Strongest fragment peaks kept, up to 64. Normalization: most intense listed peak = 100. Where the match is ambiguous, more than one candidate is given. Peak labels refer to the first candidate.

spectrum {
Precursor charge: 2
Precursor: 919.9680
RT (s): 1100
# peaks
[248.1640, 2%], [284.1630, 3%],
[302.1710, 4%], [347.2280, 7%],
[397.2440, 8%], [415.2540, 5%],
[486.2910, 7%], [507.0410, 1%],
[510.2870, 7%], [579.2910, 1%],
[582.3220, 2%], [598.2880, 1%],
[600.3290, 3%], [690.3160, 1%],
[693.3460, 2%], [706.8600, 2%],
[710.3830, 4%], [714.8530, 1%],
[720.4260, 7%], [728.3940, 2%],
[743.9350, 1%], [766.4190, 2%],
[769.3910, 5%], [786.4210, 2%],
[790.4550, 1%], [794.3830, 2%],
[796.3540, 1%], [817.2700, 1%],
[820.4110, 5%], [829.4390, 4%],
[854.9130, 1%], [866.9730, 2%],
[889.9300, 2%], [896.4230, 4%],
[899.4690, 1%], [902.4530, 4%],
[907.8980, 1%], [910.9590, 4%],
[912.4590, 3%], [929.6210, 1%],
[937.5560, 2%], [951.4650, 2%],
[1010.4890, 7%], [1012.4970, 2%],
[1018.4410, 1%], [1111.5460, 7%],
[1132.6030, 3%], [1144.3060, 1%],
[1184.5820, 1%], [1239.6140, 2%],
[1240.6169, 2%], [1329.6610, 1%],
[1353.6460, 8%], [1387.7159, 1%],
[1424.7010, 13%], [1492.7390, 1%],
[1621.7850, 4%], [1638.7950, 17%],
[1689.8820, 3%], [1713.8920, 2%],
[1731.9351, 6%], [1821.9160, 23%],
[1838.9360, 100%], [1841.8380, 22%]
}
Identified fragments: 248.1640 (y2), 347.2280 (y3), 510.2870 (y4), 1010.4890 (y8), 1111.5460 (y9), 1239.6140 (y10), 1353.6460 (y11), 1424.7010 (y12), 769.3910 (y13^2), 1638.7950 (y14), 302.1710 (b3), 415.2540 (b4), 486.2910 (b5), 600.3290 (b6), 728.3940 (b7), 829.4390 (b8), 1329.6610 (b12), 1492.7390 (b13), 1621.7850 (y14-NH3), 284.1630 (b3-H2O), 397.2440 (b4-H2O), 582.3220 (b6-H2O), 710.3830 (b7-H2O), 910.9590 (p-H2O^2), 1838.9360 (p), 1240.6169 (y10 M+1)
Possible sequences:
- SITIANQTNC[+57.0215]P[+15.9949]LYVTK - 30%
- something else - 70%

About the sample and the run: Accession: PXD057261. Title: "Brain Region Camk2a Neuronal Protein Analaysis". The biological material was derived from Mus musculus. Recorded for this sample: extract: BONCAT-labelled protein enrichment (DBCO beads). Proteolysis: trypsin. The experiment used timsTOF Pro as its mass spectrometer.